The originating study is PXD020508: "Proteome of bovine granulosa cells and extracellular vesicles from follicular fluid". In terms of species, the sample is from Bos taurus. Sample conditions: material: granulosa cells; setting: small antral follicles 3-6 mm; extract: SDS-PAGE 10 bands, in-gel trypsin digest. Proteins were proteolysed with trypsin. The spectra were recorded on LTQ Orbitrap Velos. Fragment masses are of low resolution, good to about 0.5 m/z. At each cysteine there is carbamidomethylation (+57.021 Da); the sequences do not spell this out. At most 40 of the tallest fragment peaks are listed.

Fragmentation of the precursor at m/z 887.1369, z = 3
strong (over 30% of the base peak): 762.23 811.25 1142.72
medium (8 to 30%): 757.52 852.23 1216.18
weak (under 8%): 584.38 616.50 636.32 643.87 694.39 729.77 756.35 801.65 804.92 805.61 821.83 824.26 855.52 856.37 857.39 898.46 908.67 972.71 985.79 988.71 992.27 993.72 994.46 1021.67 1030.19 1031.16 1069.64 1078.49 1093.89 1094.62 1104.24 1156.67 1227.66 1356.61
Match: VEFPQDQLTTLTGRIQEAGTEVVK - 90%
Formula: C116H191N31O40
Monoisotopic mass: 2658.3865 Da
Intensity explained: 72%
Bonds covered: 9 of 23
Protein match: Malate dehydrogenase, mitochondrial (MDH2, Q32LG3)
Location: 216-239
Observed mass: 2658.389 Da
Annotated peaks: y12^2 (643.87); y13^2 (694.39); y15^2 (801.65); y16^2 (852.23); y17^2 (908.67); y18^2 (972.71); y19^2 (1030.19); y21^2 (1142.72); y21^3 (762.23); y22^2 (1216.18); y22^3 (811.25)